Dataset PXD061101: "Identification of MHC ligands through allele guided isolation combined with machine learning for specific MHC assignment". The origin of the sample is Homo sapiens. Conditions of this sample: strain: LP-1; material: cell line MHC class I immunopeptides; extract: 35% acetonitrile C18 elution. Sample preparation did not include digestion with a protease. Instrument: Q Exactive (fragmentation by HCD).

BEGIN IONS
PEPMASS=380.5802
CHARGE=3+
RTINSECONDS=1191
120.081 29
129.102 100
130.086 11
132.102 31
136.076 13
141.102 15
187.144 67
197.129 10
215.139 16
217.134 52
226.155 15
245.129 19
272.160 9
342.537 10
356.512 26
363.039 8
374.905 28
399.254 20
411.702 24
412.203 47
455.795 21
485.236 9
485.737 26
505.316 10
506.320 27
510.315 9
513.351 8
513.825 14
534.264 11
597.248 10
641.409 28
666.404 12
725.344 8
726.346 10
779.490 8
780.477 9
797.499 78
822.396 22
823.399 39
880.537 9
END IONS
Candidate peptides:
* KTLGVQRPKL: 0.99
PTMs: none
Monoisotopic mass: 1138.7186 Da
Precursor mass error: +0.1 ppm
Cleavages seen: 7 of 9
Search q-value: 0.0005
Residues the ladder does not order: G4-V5, R7-P8
Explained peaks: 132.102 y1; 272.160 int. TLG; 374.905 prec-NH3+++; 399.254 y7++; 455.795 y8++; 506.320 y9++; 510.315 int. QRPK; 513.351 y4; 641.409 y5; 780.477 y7-NH3; 797.499 y7; 880.537 b8